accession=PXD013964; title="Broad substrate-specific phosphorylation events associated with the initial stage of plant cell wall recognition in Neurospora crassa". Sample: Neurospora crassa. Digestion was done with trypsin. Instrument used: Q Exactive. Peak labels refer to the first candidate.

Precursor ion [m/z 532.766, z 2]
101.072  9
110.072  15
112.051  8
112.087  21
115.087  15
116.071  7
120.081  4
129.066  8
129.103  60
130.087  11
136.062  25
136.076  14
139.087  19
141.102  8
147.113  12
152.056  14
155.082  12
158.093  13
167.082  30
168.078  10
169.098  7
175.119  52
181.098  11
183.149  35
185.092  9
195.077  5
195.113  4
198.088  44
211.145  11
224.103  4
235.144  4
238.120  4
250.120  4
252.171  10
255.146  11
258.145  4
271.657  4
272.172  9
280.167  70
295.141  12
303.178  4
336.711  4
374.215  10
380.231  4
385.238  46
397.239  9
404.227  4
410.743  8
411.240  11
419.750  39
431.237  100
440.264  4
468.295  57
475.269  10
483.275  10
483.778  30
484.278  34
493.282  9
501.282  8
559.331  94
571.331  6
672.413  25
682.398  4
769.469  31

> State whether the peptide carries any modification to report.
Yes, phosphorylation on S3.

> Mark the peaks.
101.072  a2
112.087  Imm-R-NH3
129.066  b2
158.093  y1-NH3
175.119  y1
183.149  int PL-CO
198.088  b3-H3PO4
211.145  int PL
271.657  y6-NH3²⁺
280.167  y6²⁺
295.141  b4-H3PO4
303.178  y3
336.711  y7²⁺
374.215  y4
385.238  y8²⁺
419.750  y9-H3PO4²⁺
431.237  y5
483.778  parent-H3PO4²⁺
484.278  parent-H3PO4²⁺+i
559.331  y6
672.413  y7
769.469  y8

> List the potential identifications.
GAS[Phospho]PLKGAAGR
Estimated probability: 99%

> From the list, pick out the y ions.
y1, y3, y4, y5, y6, y7 and y8.

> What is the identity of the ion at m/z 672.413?
That peak, m/z 672.413, is y7: the last 7 residues (LKGAAGR), charge 1+.

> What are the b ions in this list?
b2.